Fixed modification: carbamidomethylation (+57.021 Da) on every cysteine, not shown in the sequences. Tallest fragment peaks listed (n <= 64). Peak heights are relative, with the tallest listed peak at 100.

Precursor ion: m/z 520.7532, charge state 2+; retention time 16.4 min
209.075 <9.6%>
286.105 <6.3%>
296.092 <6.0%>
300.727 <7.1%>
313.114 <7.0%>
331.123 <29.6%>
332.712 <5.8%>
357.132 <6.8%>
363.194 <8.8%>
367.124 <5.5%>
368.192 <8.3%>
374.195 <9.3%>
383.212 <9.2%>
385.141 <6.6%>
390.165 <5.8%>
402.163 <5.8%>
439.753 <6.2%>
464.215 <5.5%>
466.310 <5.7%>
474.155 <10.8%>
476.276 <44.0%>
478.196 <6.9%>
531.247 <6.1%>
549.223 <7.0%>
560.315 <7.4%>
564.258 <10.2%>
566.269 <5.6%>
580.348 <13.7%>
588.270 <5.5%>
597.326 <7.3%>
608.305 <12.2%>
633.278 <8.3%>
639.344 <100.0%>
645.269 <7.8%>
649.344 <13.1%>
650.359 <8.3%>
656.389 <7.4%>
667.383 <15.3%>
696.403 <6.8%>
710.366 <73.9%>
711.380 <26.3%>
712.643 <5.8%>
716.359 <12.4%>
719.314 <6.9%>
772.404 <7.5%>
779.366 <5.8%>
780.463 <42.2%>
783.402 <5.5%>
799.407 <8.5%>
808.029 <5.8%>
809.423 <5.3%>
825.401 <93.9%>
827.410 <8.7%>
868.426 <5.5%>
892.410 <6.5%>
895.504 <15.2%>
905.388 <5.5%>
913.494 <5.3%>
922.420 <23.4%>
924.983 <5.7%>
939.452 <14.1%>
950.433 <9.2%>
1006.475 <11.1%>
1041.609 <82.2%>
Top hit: TNDAYLTSR
P(correct): 99%
Lower-ranked matches: n/a
PTMs: none | Calculated monoisotopic mass: 1039.4934 Da | Cleavages seen: 7 of 8 | Measured neutral mass: 1039.492 Da | Order taken from the database: S8-R9
Marked peaks: 363.194 = y3, 476.276 = y4, 639.344 = y5, 825.401 = y7, 939.452 = y8, 331.123 = b3, 402.163 = b4, 779.366 = b7, 922.420 = y8-NH3, 313.114 = b3-H2O, 385.141 = b4-NH3

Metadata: Cleavage enzyme: trypsin. MS/MS acquired on timsTOF Pro.